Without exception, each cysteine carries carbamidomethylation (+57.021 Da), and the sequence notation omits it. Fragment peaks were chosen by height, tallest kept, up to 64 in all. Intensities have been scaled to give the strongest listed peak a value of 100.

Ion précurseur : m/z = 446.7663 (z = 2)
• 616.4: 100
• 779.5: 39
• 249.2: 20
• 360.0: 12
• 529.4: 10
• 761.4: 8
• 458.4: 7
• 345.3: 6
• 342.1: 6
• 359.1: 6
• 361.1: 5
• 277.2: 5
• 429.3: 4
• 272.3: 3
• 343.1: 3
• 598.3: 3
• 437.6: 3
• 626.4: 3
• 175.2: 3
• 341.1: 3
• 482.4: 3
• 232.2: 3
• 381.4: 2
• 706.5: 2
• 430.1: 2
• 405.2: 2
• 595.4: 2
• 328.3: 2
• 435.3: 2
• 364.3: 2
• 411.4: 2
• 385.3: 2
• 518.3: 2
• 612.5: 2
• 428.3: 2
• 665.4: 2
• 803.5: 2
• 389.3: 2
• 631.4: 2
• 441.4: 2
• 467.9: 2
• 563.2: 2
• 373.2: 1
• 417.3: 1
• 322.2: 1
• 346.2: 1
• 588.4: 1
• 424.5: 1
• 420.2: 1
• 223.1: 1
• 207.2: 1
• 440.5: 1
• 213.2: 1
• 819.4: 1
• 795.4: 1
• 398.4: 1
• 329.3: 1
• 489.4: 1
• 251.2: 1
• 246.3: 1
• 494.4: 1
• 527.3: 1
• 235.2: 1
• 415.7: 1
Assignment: IYSALLGR, probability 99%
Elemental formula: C41H69N11O11
Theoretical neutral mass: 891.5178 Da
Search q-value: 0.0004
Fragment annotation:
175.2: y(1) +R
232.2: y(2) +G
345.3: y(3) +L
458.4: y(4) +L
529.4: y(5) +A
616.4: y(6) +S
779.5: y(7) +Y
277.2: b(2) +IY
364.3: b(3) +S
435.3: b(4) +A
328.3: y(3)-NH3
598.3: y(6)-H2O
761.4: y(7)-H2O
249.2: a(2)

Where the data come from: Experimental condition: run type: fraction series; organism: Candidatus Nanohaloarchaeum antarcticus with Halorubrum lacusprofundi (enrichment co-culture); material: cells (whole cell protein extract); extract: SDS-PAGE gel slice, in-gel trypsin digest; fraction: gel slice below 52 kDa. The protease used was trypsin. The mass spectrometer was Orbitrap Fusion Lumos. Expect fragment mass errors of up to 0.5 m/z.